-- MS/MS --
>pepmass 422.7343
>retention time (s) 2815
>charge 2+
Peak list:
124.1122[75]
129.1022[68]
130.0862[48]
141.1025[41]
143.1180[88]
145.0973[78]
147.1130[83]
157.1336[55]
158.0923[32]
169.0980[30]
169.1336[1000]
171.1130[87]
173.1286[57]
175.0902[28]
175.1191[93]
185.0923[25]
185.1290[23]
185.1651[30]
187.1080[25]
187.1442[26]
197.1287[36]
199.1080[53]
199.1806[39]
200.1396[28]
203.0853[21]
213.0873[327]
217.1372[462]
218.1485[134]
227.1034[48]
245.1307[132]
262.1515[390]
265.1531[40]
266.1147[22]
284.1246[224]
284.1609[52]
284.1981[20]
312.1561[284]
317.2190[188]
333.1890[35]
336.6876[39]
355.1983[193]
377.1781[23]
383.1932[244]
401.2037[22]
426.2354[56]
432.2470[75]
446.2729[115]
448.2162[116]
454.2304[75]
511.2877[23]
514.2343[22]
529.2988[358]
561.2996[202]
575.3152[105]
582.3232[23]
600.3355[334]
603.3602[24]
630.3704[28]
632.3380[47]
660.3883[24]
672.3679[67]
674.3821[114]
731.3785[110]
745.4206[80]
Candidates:
* LMAPDVAK (prob. 0.99)
Mods: none
Chemical formula: C37H65N9O11S
Calculated mass: 843.4524 Da
Bond coverage: 7 of 7
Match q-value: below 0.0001
Source protein: Serine hydroxymethyltransferase 1 (glyA1, P9WGI9)
Residues: 309-316
Protein's organism: Mycobacterium tuberculosis
Measured neutral mass: 843.454 Da
Order not fixed by the main ion series: none
Identified fragments: {"a2+": 217.14, "y5+": 529.30, "y6+": 600.34, "internal-PDV": 312.16, "internal-APDV": 383.19, "internal-APD": 284.12, "y3+": 317.22, "y2+": 218.15, "b2+": 245.13, "y7+": 731.38, "y1+": 147.11, "y4+": 432.25, "y1-H2O+": 129.10, "y1-NH3+": 130.09, "y5++": 265.15, "y2-H2O+": 200.14, "y5-H2O+": 511.29, "y6-H2O+": 582.32}

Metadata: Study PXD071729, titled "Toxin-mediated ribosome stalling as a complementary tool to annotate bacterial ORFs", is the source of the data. The specimen is from Mycobacterium tuberculosis H37Rv. Cleaved with trypsin. The mass spectrometer was Orbitrap Eclipse.